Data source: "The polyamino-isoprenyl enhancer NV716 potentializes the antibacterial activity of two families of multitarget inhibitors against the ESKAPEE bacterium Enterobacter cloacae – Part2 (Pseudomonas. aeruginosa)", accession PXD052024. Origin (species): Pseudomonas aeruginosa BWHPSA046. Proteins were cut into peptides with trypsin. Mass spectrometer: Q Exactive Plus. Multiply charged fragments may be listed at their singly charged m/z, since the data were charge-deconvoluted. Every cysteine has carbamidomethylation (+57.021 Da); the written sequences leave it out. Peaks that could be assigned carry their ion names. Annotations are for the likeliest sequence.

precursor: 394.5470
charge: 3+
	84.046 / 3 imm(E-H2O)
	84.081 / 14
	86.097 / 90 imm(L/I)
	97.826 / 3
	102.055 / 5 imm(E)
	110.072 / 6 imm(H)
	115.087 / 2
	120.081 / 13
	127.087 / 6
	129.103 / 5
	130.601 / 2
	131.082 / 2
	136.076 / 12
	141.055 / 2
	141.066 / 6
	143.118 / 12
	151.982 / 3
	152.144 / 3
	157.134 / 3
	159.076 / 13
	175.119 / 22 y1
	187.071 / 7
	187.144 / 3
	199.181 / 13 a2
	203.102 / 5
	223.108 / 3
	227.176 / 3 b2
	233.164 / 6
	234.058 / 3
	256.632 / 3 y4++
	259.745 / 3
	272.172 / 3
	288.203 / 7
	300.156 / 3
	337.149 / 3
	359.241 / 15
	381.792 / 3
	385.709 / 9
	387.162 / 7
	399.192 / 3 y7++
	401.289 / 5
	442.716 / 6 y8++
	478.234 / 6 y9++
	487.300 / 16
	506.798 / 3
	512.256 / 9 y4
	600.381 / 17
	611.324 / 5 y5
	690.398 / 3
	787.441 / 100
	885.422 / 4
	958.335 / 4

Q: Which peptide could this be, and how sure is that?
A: LLASDAVHAER
Estimated probability: 99%

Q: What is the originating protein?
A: AMB antimetabolite synthetase AmbB (ambB, Q9I1H0), residues 900 to 910.

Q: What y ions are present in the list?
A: y1, y4, y5, y7, y8 and y9.